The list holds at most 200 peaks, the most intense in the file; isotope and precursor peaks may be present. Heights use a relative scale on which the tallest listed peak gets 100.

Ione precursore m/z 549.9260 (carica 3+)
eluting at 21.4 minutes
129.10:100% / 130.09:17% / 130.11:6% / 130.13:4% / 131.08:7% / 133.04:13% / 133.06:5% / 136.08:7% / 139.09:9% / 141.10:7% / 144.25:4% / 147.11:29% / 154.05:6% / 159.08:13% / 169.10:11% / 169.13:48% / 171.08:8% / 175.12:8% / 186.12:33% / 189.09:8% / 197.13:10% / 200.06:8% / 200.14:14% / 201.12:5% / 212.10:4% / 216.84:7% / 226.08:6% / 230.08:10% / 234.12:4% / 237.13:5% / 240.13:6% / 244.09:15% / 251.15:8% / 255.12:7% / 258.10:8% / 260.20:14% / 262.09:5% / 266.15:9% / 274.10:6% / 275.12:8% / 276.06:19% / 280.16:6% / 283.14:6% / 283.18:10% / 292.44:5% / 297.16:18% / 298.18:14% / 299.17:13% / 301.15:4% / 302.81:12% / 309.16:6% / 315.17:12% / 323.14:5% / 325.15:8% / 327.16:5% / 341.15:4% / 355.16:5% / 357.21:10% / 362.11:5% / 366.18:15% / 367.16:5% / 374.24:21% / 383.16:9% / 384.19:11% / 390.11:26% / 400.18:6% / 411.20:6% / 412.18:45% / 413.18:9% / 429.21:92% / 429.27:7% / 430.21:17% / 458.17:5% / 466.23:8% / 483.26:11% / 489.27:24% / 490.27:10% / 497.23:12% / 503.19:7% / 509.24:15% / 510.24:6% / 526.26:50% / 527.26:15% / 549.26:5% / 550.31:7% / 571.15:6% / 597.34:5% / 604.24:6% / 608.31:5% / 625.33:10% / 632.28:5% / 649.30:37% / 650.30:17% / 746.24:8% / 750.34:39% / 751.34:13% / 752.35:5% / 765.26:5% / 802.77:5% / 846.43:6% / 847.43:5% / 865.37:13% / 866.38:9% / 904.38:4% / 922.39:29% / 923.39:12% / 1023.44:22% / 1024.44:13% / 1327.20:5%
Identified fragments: 129.10 = y1-H2O, 130.09 = y1-NH3, 130.11 = y1-H2O 13C, 131.08 = int TG-CO, 133.04 = Imm-C(cam), 147.11 = y1, 159.08 = int TG, 169.10 = b2-NH3, 169.13 = int PV-CO, 186.12 = b2, 197.13 = int PV, 201.12 = int VT, 212.10 = int NP, 226.08 = int EN-H2O, 230.08 = int DN, 244.09 = int EN, 255.12 = b5-NH3 2+, 260.20 = y2, 262.09 = int TC(cam), 274.10 = int TGN(deam), 276.06 = int C(cam)D, 280.16 = int PVT-H2O, 297.16 = b3-H2O, 298.18 = int PVT, 315.17 = b3, 323.14 = int ENP-H2O, 325.15 = y5 2+, 341.15 = int ENP, 357.21 = y3-NH3, 367.16 = y6-NH3 2+, 374.24 = y3, 390.11 = int C(cam)DN, 411.20 = b4-H2O, 412.18 = b4-NH3, 413.18 = b4-NH3 13C, 429.21 = b4, 430.21 = b4 13C, 489.27 = y4, 490.27 = y4 13C, 503.19 = int C(cam)DNI, 509.24 = b5-NH3, 510.24 = b5-NH3 13C, 526.26 = b5, 527.26 = b5 13C, 608.31 = b6-NH3, 625.33 = b6, 632.28 = y5-NH3, 649.30 = y5, 650.30 = y5 13C, 750.34 = y6, 751.34 = y6 13C, 752.35 = y6 13C2, 865.37 = y7, 866.38 = y7 13C, 904.38 = y8-H2O, 922.39 = y8, 923.39 = y8 13C, 1023.44 = y9, 1024.44 = y9 13C
Matches:
  GKENPVTGN(deam)TC(cam)DNIK: 0.99
Monoisotopic mass: 1646.7570 Da
Mass error: -0.5 ppm
Intensity explained: 74%
Bonds covered: 13 of 14
Taxon: Proteus mirabilis
Observed mass: 1646.756 Da
Stretches of unproven order: G1-K2

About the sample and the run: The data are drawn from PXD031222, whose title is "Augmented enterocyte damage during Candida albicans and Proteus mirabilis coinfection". Species listed for the study: Candida albicans and Proteus mirabilis HI4320. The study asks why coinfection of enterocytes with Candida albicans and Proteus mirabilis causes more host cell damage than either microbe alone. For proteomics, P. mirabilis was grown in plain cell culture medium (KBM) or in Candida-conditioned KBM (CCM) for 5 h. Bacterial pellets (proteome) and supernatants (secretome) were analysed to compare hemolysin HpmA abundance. Pellets were bead-beaten in SDS lysis buffer; supernatants were concentrated on C4 SPE. Proteins were reduced, alkylated, acetone-precipitated and digested with trypsin/LysC. Nano-LC on a 50 cm C18 column, positive ESI, Q Exactive HF data-dependent Top15 HCD, label-free. Sample details: strain: HI4320; medium: KBM cell culture medium; treatment: none (unconditioned medium); time: 5 h. Proteolysis: trypsin. Data acquired on Q Exactive HF.